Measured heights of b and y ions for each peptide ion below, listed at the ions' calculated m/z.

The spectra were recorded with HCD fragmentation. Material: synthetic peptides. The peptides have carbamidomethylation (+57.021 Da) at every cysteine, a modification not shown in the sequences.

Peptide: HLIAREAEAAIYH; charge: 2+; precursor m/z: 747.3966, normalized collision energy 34
156.077/100 y1
319.140/41 y2
531.788/34 b10^2
1062.569/32 b10
1175.653/25 b11
1338.716/20 b12
496.270/18 b9^2
251.150/13 b2
920.495/7 b8
588.330/6 b11^2
991.532/6 b9
460.751/5 b8^2
1243.643/5 y11
364.234/3 b3
432.224/3 y3
1356.727/3 y12
503.261/2 y4
591.373/2 b5
1130.559/2 y10
669.862/1 b12^2

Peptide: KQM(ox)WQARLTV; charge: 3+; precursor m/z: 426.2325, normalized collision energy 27
559.356/100 y5
580.306/22 b9^2
118.086/20 y1
687.415/20 y6
404.196/18 b3
473.240/18 b7^2
488.319/14 y4
295.641/12 b4^2
529.782/12 b8^2
590.276/11 b4
219.134/7 y2
257.161/4 b2
202.602/2 b3^2
718.334/2 b5
359.671/1 b5^2

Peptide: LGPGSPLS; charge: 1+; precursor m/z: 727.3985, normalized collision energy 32
316.187/100 y3
557.293/69 y6
412.219/25 b5
614.314/16 y7
403.219/15 y4
622.356/14 b7
509.272/9 b6
219.134/5 y2
325.187/4 b4
268.166/3 b3
171.113/1 b2

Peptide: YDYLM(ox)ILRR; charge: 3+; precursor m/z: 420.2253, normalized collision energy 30
548.303/100 y8^2
490.789/70 y7^2
409.257/23 y6^2
175.119/19 y1
279.098/19 b2
352.715/12 y5^2
279.198/3 y4^2
444.304/3 y3
557.388/3 y4
704.424/2 y5
817.508/1 y6

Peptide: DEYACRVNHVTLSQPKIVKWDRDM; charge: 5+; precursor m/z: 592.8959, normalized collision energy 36
245.077/100 b2
722.293/61 y5
644.348/55 y10^2
858.959/47 y14^2
536.213/40 y4
421.186/31 y3
850.388/29 y6
949.456/28 y7
573.243/26 b9^2
751.893/25 y12^2
150.058/20 y1
425.697/16 y6^2
808.435/16 y13^2
1062.540/13 y8
408.140/11 b3
429.901/11 y10^3
1008.420/11 b8
531.774/10 y8^2
595.821/10 y9^2
622.777/10 b10^2
673.301/8 b11^2
908.493/8 y15^2
475.232/7 y7^2
361.650/6 y5^2
708.377/6 y11^2
539.292/5 y13^3
572.975/5 y14^3
773.359/5 b13^2
837.389/5 b14^2
651.684/3 y16^3
671.339/3 b17^3
851.777/3 y21^3
894.377/3 b7
265.085/2 y2
398.158/2 b6^2
479.177/2 b4
501.598/2 y12^3
605.998/2 y15^3
729.843/2 b12^2
828.098/2 y20^3
1145.479/2 b9
1190.635/1 y9

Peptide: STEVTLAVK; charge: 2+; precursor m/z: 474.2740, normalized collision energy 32
759.461/100 y7
630.419/80 y6
531.350/64 y5
189.087/50 b2
317.218/46 y3
147.113/45 y1
246.181/30 y2
430.302/25 y4
318.130/9 b3
860.509/6 y8
266.179/3 y5^2

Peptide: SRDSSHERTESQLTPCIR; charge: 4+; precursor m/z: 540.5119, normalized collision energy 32
545.286/100 y4
700.811/85 b12^2
757.353/30 b13^2
646.334/20 y5
273.147/19 y4^2
467.543/15 b12^3
636.782/14 b11^2
448.234/9 y3
593.266/7 b10^2
538.920/6 b14^3
759.418/6 y6
175.119/5 y1
807.877/5 b14^2
323.671/3 y5^2
359.167/3 b3
288.203/2 y2
424.857/1 b11^3
478.221/1 b8^2
745.375/1 y12^2